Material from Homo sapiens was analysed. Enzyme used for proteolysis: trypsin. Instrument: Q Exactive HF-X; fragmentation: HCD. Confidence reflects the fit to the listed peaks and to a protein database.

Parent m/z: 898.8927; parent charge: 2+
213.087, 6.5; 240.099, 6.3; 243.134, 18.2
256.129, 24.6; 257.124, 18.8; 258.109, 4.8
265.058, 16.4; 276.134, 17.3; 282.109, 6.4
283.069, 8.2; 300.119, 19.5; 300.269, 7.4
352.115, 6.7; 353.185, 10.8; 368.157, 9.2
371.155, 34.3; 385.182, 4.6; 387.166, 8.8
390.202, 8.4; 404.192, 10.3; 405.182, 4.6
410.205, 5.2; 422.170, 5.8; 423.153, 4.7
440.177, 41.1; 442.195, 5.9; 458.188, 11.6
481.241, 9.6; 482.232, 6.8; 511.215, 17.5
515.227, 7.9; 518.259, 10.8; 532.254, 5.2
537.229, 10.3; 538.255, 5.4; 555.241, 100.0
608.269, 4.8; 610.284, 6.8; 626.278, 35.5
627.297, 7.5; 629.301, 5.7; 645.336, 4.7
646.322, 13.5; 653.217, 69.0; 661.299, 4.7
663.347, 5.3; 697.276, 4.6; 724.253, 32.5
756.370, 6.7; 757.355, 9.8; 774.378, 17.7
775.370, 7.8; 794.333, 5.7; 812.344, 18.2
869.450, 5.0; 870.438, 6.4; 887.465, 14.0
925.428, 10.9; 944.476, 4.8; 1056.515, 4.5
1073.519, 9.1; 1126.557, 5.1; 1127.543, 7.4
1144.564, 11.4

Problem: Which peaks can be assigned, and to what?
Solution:
| m/z | ion |
|---|---|
| 283.069 | y2 +S(ph)P |
| 653.217 | y6 |
| 724.253 | y7 +A |
| 243.134 | b2 +LE |
| 390.202 | b3 +F |
| 518.259 | b4 +Q |
| 646.322 | b5 +Q |
| 774.378 | b6 +Q |
| 887.465 | b7 +L |
| 944.476 | b8 +G |
| 1073.519 | b9 +E |
| 1144.564 | b10 +A |
| 265.058 | y2-18 |
| 256.129 | y3-98 |
| 371.155 | y4-98 |
| 458.188 | y5-98 |
| 555.241 | y6-98 |
| 626.278 | y7-98 |
| 812.344 | y9-98 |
| 925.428 | y10-98 |
| 629.301 | b5-17 |
| 756.370 | b6-18 |
| 757.355 | b6-17 |
| 869.450 | b7-18 |
| 870.438 | b7-17 |
| 1126.557 | b10-18 |
| 1127.543 | b10-17 |
| 240.099 | int GEA-18 |
| 257.124 | int QQ |
| 258.109 | int GEA |
| 276.134 | int FQ |
| 282.109 | int PSD-18 |
| 300.119 | int PSD |
| 385.182 | int QQQ |
| 404.192 | int FQQ |
| 532.254 | int FQQQ |

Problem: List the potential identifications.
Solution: LEFQQQLGEAPSDAS(ph)P
Certainty: 0.99